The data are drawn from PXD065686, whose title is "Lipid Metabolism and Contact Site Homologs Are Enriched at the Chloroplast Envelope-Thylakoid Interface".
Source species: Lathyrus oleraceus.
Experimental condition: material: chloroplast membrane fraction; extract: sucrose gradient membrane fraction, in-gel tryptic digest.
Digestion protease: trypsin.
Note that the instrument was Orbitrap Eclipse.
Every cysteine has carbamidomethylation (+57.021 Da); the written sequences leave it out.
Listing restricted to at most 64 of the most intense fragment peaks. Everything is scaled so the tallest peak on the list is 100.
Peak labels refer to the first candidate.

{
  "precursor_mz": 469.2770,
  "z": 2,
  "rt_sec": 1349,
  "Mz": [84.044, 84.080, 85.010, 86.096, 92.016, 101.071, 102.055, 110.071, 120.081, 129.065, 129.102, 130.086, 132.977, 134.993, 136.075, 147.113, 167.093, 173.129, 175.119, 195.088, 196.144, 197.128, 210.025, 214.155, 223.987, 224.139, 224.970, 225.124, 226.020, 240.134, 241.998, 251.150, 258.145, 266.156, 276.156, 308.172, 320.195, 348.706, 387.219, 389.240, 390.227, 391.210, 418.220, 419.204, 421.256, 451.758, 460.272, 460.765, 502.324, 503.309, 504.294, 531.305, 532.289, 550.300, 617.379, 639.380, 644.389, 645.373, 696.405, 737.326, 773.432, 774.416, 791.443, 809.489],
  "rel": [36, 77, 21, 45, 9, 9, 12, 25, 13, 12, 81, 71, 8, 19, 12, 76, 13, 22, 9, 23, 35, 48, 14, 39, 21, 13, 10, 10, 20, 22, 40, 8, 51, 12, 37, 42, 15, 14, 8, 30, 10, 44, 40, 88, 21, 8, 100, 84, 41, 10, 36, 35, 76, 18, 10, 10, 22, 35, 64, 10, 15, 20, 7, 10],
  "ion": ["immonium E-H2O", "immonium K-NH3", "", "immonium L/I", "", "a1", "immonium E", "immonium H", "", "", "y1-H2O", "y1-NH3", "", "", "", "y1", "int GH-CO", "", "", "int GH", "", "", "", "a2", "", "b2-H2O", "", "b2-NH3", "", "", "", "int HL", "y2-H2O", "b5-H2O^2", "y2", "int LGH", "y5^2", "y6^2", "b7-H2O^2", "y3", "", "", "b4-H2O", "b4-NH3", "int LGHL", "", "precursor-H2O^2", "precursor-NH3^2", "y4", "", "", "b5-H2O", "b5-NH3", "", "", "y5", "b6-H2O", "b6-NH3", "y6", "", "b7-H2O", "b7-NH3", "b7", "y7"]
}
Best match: QLGHLLEK [0.99]
Monoisotopic mass: 936.5393 Da
Share of listed intensity explained: 75%
Backbone bonds with an ion: 7 of 7
Precursor neutral mass: 936.539 Da